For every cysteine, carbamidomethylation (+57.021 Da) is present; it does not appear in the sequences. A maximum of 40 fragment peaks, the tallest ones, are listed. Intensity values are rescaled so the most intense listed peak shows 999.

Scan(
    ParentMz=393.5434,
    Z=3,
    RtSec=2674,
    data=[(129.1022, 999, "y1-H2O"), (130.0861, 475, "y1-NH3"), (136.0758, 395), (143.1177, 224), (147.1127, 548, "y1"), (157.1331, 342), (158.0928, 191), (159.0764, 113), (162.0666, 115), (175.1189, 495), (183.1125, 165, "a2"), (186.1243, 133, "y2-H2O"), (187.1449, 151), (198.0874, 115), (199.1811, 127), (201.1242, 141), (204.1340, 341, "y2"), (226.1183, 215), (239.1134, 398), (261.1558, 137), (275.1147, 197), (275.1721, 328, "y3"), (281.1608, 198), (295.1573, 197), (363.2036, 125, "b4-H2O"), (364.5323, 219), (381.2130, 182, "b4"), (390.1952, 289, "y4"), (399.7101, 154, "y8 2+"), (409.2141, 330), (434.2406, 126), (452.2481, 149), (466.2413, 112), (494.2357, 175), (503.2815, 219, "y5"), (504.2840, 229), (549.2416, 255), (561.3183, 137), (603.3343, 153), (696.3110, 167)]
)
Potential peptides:
  N(-nh3)IGISAHIDAGK - moderate

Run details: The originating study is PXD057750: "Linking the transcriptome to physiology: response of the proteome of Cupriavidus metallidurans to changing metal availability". Sample species: Cupriavidus metallidurans CH34. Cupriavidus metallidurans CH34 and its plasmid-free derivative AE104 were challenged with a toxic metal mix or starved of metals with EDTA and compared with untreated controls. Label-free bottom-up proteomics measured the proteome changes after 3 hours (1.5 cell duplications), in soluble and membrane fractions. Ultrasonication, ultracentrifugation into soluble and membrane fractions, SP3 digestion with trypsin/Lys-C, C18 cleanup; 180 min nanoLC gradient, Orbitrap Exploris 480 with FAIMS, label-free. Conditions of this sample: medium: Tris-buffered mineral salt medium with sodium gluconate. Protein digestion was performed with trypsin. Spectra from Orbitrap Exploris 480, fragmentation method HCD.